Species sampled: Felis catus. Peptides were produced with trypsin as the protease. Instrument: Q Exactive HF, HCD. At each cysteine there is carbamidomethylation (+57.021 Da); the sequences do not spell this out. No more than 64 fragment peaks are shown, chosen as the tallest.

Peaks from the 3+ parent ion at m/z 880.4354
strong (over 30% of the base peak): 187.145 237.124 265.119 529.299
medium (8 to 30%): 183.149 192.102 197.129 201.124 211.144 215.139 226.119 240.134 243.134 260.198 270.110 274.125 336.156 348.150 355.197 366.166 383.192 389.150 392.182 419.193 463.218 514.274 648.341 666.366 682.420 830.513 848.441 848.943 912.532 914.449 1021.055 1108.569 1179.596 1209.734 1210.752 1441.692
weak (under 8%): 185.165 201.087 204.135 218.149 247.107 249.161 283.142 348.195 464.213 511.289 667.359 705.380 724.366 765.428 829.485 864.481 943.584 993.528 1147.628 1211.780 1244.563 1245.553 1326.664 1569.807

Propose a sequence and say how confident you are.
TYTAYLDLEKDFADEVVHPGDLK (confident, 99%)

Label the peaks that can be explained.
215.139 is LE-CO internal | 237.124 is a2 | 243.134 is LE internal | 247.107 is b2-H2O | 260.198 is y2 | 265.119 is b2 | 270.110 is PGD internal | 336.156 is YTA internal | 348.150 is b3-H2O | 366.166 is b3 | 383.192 is PGDL internal | 392.182 is YLD internal | 419.193 is b4-H2O | 463.218 is AYLD internal | 511.289 is y5-H2O | 529.299 is y5 | 648.341 is y6-H2O | 666.366 is y6 | 765.428 is y7 | 864.481 is y8 | 993.528 is y9 | 1108.569 is y10 | 1179.596 is y11 | 1326.664 is y12 | 1441.692 is y13 | 1569.807 is y14

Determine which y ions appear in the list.
y2, y5, y6, y7, y8, y9, y10, y11, y12, y13 and y14.

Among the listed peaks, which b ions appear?
b2 and b3.

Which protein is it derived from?
Tyrosine--tRNA ligase (YARS1, A0ABI8AN20), residues 324 to 346.